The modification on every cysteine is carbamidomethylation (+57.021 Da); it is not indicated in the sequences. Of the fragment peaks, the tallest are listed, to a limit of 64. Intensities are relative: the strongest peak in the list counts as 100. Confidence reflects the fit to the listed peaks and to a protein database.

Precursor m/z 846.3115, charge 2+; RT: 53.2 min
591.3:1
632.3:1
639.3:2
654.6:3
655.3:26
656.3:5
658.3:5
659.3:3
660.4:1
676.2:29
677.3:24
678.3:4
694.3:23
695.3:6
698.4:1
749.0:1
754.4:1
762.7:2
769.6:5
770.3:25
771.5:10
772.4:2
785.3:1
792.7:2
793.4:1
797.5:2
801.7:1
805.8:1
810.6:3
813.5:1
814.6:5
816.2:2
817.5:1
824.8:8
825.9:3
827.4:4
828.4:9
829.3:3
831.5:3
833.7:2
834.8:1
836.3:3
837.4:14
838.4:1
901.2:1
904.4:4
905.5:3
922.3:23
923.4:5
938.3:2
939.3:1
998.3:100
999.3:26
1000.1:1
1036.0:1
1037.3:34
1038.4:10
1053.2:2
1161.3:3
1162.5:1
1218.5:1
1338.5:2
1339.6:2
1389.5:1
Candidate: NTSGGGGYPMDPGM(+15.99)GM(+15.99)M
Confidence: leaning
Also possible: NTSGGGGYPMDPGM(+15.99)GMM(+15.99) - doubtful
The doubt is over which residue is modified.
Source protein: Chaperonin GroEL (groEL, P0C923) | Species: Borreliella burgdorferi | Neutral mass: 1690.608 Da
Identified fragments for the leading candidate: y6 at 655.3; y6 M+1 at 656.3; b8-H2O at 676.2; b8 at 694.3; b8 M+1 at 695.3; y7 at 770.3; y7 M+1 at 771.5; parent-H2O²⁺ at 837.4; b10-H2O at 904.4; b10-H2O M+1 at 905.5; b10 at 922.3; b10 M+1 at 923.4; y9 at 998.3; y9 M+1 at 999.3; b11 at 1037.3; b11 M+1 at 1038.4; y10 at 1161.3; y10 M+1 at 1162.5; b14 at 1338.5; b14 M+1 at 1339.6

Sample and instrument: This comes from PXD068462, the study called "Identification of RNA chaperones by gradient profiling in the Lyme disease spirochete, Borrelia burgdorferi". The sample comes from Borreliella burgdorferi. Proteolysis: trypsin. Instrument: LTQ Orbitrap Velos, CID. Fragment m/z values are accurate only to about 0.5.